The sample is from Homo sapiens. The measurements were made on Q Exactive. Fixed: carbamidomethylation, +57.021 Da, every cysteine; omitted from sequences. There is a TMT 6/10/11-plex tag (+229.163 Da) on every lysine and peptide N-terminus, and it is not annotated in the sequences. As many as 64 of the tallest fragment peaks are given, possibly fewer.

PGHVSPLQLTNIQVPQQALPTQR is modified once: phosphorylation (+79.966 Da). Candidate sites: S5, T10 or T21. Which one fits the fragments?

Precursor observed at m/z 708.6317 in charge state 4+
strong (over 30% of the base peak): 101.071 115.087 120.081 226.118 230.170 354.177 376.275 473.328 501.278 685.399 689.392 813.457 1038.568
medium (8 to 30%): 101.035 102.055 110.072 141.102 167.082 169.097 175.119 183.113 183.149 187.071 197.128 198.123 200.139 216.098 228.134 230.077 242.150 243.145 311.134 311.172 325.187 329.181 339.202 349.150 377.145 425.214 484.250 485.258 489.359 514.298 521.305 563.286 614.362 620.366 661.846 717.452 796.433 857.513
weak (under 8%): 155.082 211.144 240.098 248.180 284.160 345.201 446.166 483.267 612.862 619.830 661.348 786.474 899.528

PGHVS[+79.9663]PLQLTNIQVPQQALPTQR, modified at S5. Supporting ion data: b8^2+ at 563.286 and b9^2+ at 619.830. Fit: S5, not T10. The ions y4 at 501.278, y7 at 813.457 and y9 at 1038.568 fit S5 and not T21.

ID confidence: 99%
Fragment annotation:
- imm. Q, 101.071
- imm. H, 110.072
- y1, 175.119
- intact tag, 230.170
- LTN-H2O internal, 311.172
- QVP internal, 325.187
- LTN internal, 329.181
- PLQ internal, 339.202
- b5-H3PO4^2+, 345.201
- PQQ internal, 354.177
- PQQA internal, 425.214
- y4-H2O, 483.267
- y4-NH3, 484.250
- y4, 501.278
- b8-H3PO4^2+, 514.298
- b3, 521.305
- b8^2+, 563.286
- y5, 614.362
- b9^2+, 619.830
- b4, 620.366
- b10-H2O^2+, 661.348
- b10-H2O^2+ isotope, 661.846
- y6, 685.399
- b5-H3PO4, 689.392
- y7-NH3, 796.433
- y7, 813.457
- b7-H3PO4, 899.528
- y9, 1038.568